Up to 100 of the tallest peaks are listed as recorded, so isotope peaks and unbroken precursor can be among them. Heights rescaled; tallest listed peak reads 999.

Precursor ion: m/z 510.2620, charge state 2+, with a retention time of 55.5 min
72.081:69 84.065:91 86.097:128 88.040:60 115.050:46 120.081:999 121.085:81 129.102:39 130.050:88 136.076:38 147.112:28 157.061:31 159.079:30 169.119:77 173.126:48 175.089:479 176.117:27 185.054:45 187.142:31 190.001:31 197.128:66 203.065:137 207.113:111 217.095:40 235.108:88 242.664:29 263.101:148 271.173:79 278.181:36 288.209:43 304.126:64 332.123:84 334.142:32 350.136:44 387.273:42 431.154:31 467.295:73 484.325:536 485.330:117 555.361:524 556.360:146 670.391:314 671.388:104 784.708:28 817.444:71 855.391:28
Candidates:
#1 DSFDAPVLR (very strong)
Elemental formula: C45H70N12O15 | Calculated monoisotopic mass: 1018.5084 Da | Precursor mass error: +1.1 ppm | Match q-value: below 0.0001 | Taxon: Streptococcus pneumoniae | Observed mass: 1018.509 Da
Peak labels: imm. F (120.081) | y4 (484.325) | y5 (555.361) | y6 (670.391) | int. FD (263.101) | y5+i (556.360) | b2 (203.065) | imm. L/I (86.097) | y4+i (485.330) | int. SF-CO (207.113) | int. SF (235.108) | b3-H2O (332.123) | imm. F+i (121.085) | y2-NH3 (271.173) | y4-NH3 (467.295) | y7 (817.444) | imm. V (72.081) | int. PV (197.128) | a1 (88.040) | b2-H2O (185.054) | b3 (350.136) | y3 (387.273) | int. SF-H2O (217.095) | y5(2+) (278.181) | int. FDA (334.142) | y4(2+) (242.664)

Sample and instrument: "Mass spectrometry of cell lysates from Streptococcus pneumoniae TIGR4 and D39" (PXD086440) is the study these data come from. The study covers Streptococcus pneumoniae TIGR4 and Streptococcus pneumoniae D39. The sample: strain: TIGR4; genotype: wild type; material: cell lysate; extract: size-exclusion fractions 4-5, >10 kDa, SDS-PAGE band. Digestion of the proteins employed trypsin. Instrument of acquisition: Q Exactive HF.